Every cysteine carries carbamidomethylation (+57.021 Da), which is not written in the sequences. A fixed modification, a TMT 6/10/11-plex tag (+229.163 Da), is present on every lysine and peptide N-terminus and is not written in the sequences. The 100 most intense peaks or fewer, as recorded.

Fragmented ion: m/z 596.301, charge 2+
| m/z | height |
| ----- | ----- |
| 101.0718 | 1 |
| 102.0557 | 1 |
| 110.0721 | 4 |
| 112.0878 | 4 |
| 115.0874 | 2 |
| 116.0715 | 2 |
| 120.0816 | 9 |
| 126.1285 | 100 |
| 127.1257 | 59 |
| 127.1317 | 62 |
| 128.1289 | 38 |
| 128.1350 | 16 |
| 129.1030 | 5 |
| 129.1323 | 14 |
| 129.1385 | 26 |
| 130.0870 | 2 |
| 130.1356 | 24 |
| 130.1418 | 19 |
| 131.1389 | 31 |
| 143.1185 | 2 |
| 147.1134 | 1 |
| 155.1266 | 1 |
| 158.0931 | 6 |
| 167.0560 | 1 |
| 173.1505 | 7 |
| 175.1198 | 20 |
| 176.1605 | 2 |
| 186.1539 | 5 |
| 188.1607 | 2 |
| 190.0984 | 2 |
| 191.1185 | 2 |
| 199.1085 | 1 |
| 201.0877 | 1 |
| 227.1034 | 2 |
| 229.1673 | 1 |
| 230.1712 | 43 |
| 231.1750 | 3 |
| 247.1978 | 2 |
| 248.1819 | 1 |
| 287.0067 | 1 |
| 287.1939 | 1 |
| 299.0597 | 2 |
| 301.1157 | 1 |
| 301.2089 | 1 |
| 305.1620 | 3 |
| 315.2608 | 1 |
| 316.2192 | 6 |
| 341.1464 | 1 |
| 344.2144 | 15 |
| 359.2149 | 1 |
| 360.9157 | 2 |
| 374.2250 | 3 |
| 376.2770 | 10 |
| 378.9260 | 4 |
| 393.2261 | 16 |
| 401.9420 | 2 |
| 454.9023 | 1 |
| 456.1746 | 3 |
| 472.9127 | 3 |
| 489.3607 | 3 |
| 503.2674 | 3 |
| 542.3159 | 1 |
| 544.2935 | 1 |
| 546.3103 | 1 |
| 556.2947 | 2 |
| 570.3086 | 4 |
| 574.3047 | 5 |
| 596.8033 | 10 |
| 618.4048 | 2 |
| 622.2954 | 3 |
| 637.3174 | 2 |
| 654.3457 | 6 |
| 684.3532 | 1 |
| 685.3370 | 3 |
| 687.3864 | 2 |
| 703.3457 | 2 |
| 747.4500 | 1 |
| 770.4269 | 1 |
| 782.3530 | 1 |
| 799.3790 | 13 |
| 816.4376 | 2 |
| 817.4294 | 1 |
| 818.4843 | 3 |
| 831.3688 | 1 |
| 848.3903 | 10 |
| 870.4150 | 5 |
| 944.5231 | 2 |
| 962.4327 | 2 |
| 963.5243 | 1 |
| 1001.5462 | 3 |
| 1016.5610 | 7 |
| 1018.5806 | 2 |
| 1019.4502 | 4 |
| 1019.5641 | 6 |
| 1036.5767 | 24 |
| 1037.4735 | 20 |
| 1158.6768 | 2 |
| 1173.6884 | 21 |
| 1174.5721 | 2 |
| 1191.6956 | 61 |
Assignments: 102.06 -> E immonium, 112.09 -> R-NH3 immonium, 120.08 -> F immonium, 126.13 -> reporter ion, 127.13 -> reporter ion, 127.13 -> reporter ion, 128.13 -> reporter ion, 128.14 -> reporter ion, 129.13 -> reporter ion, 129.14 -> reporter ion, 130.14 -> reporter ion, 130.14 -> reporter ion, 131.14 -> reporter ion, 158.09 -> y1-NH3+, 175.12 -> y1+, 230.17 -> tag ion, 231.18 -> tag ion isotope, 301.12 -> internal-NDA, 305.16 -> y2-NH3+, 316.22 -> a1+, 341.15 -> internal-PEN, 344.21 -> b1+, 393.23 -> y3+, 456.17 -> internal-PEND, 542.32 -> a3+, 570.31 -> b3+, 622.30 -> y5+, 684.35 -> b4+, 782.35 -> b5-NH3+, 799.38 -> b5+, 831.37 -> y7-NH3+, 848.39 -> y7+, 870.42 -> b6+
Peptide call: NPENDAFR - 0.99
Molecular formula: C48[13C]4H79N14[15N]O17
Explained intensity: 66%
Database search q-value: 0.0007
Precursor neutral mass: 1190.587 Da
Residues the ladder does not order: P2-E3

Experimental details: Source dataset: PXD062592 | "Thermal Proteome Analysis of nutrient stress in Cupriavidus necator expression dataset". The sample was taken from Cupriavidus necator H16. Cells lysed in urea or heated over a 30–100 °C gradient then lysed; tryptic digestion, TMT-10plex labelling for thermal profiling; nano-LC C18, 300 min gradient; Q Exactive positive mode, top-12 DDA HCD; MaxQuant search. Sample conditions: strain: H16; material: cells. Digestion: trypsin. Note that the instrument was Q Exactive. The peak lists were processed by MaxQuant, which moves fragments of known charge to their 1+ m/z.